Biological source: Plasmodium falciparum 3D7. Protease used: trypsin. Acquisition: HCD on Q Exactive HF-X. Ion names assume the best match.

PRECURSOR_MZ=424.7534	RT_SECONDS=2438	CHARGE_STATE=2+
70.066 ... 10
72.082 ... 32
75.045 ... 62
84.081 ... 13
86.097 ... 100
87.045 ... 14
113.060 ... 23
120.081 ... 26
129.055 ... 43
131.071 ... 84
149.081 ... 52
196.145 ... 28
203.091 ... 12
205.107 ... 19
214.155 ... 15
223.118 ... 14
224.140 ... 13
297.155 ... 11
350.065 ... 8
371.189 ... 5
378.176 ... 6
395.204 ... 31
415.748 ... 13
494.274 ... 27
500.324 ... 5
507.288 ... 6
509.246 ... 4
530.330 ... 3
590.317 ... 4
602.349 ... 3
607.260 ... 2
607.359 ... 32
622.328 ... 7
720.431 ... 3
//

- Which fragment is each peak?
  y(3) +YGR = 395.204, y(4) +V = 494.274, y(5) +L = 607.359, y(6) +L = 720.431, y(3)-NH3 = 378.176, b(2)-H2O = 224.140, a(2) = 214.155, precursor-H2O++ = 415.748, imm(V) = 72.082, imm(L/I) = 86.097

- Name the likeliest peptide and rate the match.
  QLLVYGR
Certainty: 0.98

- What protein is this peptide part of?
  Mitochondrial-processing peptidase subunit beta, putative (PF3D7_0933600, Q8I2I2), residues 420 to 426.